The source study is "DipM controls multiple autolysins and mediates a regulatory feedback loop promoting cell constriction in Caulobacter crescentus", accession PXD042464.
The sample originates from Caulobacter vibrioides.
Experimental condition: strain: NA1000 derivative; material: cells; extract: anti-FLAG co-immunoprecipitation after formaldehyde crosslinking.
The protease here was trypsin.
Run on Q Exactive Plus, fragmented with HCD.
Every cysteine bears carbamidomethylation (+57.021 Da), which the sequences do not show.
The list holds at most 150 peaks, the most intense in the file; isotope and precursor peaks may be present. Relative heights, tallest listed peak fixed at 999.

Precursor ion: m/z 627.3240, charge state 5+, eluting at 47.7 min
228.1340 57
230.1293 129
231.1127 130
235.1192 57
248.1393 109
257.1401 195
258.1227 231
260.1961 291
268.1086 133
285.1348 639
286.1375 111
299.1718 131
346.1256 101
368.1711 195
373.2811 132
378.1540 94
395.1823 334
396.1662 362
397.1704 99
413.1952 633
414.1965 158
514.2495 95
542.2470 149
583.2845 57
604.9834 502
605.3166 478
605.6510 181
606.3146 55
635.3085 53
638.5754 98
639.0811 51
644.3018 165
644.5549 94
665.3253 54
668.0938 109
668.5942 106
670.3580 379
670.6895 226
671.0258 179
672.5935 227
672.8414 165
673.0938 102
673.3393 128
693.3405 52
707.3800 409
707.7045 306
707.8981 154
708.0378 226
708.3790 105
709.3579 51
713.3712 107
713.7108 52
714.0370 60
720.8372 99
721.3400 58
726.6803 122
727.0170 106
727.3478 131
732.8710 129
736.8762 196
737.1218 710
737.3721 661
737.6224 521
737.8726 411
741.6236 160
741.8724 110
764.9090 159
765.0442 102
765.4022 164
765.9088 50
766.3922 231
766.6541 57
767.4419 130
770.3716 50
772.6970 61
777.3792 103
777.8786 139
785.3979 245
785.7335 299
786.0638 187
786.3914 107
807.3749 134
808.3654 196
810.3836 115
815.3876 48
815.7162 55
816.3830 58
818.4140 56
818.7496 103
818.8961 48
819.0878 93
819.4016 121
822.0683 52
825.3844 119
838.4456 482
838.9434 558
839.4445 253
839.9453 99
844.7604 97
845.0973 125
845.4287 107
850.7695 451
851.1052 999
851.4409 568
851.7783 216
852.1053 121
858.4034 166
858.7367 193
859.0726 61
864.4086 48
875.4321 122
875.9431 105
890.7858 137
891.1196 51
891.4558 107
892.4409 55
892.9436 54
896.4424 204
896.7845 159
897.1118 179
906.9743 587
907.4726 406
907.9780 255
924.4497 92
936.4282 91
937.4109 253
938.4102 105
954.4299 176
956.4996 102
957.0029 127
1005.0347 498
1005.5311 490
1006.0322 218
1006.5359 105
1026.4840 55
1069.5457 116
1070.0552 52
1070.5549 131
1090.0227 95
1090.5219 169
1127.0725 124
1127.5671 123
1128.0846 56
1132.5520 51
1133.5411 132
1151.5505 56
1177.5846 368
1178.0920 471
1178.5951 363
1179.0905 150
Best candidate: AVQFHPVTDEPVHFDLYRVDEHQLIK
Estimated confidence: confident
Mods: none | Molecular formula: C144H214N38O41 | Calculated monoisotopic mass: 3131.5829 Da | Mass error: +0.2 ppm | Intensity explained: 47% | Bond coverage: 14 of 25 | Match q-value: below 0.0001 | Observed mass: 3131.584 Da | Residues whose order the peaks leave open: A1-Q3, F4-H5, D15-D20, E21-Q23, I25-K26
Peak annotations: y2 = 260.1961, y3 = 373.2811, y6 = 767.4419, y12++ = 764.9090, y13++ = 838.4456, y14++ = 906.9743, y14+++ = 604.9834, y15++ = 956.4996, y16++ = 1005.0347, y16+++ = 670.3580, y17++ = 1069.5457, y17+++ = 713.3712, y18++ = 1127.0725, y19++ = 1177.5846, y19+++ = 785.3979, y20+++ = 818.4140, y21+++ = 850.7695, b3 = 299.1718, internal TDE = 346.1256, internal QFH = 413.1952, internal PVTDE = 542.2470, internal QFH isotope = 414.1965, y14+++ isotope = 605.3166, y14+++ 2nd isotope = 605.6510, y16+++ isotope = 670.6895, y16+++ 2nd isotope = 671.0258, y17+++ isotope = 713.7108, y19+++ isotope = 785.7335, y19+++ 2nd isotope = 786.0638, y19+++ 3rd isotope = 786.3914, y20+++ isotope = 818.7496, y20+++ 2nd isotope = 819.0878, y13++ isotope = 838.9434, y13++ 2nd isotope = 839.4445, y13++ 3rd isotope = 839.9453, y21+++ isotope = 851.1052, y21+++ 2nd isotope = 851.4409, y21+++ 3rd isotope = 851.7783, y14++ isotope = 907.4726, y14++ 2nd isotope = 907.9780, y15++ isotope = 957.0029, y16++ isotope = 1005.5311, y16++ 2nd isotope = 1006.0322, y16++ 3rd isotope = 1006.5359, y17++ isotope = 1070.0552, y18++ isotope = 1127.5671, y19++ isotope = 1178.0920, y19++ 2nd isotope = 1178.5951, y19++ 3rd isotope = 1179.0905